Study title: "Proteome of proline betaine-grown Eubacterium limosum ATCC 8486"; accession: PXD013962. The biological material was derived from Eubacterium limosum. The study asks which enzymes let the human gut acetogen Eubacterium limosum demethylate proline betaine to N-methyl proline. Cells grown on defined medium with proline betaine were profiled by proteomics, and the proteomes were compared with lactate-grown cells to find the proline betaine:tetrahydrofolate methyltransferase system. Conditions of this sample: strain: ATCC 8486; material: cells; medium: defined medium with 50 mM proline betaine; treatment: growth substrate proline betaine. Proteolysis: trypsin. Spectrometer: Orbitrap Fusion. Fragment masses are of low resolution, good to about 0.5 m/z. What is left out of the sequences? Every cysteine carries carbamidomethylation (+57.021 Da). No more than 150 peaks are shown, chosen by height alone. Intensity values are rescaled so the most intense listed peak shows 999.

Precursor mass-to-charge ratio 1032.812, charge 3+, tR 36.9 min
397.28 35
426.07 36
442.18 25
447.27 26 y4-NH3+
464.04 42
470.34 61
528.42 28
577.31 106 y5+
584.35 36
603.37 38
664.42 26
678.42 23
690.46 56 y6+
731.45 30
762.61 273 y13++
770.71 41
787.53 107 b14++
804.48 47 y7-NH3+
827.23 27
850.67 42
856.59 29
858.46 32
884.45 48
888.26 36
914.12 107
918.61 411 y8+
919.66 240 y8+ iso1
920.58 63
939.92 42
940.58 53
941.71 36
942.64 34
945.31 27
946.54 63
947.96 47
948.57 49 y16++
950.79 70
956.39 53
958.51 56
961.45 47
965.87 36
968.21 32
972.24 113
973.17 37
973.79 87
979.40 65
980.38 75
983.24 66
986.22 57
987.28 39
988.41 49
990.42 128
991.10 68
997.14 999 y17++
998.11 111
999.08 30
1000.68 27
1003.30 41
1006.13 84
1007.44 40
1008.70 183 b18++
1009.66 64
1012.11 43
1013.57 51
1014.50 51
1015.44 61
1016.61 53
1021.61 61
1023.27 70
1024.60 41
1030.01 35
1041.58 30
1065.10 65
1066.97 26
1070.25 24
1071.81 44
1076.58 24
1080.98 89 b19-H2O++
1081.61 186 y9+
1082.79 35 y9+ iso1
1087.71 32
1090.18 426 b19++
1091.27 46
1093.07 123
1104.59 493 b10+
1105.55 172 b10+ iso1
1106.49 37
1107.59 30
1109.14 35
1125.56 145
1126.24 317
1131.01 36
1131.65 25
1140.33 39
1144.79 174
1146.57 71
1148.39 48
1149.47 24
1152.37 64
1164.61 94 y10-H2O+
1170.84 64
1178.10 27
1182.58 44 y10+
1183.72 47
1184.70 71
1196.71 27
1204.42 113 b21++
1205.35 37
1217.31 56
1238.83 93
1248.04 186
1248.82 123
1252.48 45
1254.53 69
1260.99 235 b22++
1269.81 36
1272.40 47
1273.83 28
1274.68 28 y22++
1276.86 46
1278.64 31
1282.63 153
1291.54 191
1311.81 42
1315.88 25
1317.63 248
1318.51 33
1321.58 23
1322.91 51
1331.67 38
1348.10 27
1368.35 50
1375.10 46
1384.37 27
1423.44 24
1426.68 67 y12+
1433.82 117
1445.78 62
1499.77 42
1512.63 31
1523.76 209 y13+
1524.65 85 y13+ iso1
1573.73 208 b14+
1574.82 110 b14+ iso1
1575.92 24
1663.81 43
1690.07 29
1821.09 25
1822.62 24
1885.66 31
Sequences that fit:
- GMFNVAHYIAPEDQPDETYPMILMTGR, probability 99%
Monoisotopic mass: 3095.4191 Da
Explained intensity: 42%
Measured neutral mass: 3095.414 Da